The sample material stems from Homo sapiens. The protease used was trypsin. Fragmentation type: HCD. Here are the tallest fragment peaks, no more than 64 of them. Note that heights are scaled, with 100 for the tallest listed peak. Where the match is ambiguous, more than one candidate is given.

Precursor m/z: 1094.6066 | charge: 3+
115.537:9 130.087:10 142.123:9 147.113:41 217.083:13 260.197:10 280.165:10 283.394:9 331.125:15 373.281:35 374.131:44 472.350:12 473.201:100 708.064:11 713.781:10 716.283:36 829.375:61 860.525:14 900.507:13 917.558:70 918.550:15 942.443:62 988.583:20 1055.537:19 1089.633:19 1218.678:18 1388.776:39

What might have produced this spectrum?
(carb)-SENVQDLLLLDVTPLSLGIETAGGVMTVLIK
Certainty: 99%
Lower-ranked matches: none found

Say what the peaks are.
473.20: b4
917.56: y9
942.44: b8
829.38: b7
374.13: b3
147.11: y1
1388.78: y14
716.28: b6
373.28: y3
988.58: y10
1089.63: y11
1055.54: b9
1218.68: y12
860.53: y8
472.35: y4
130.09: y1-NH3
260.20: y2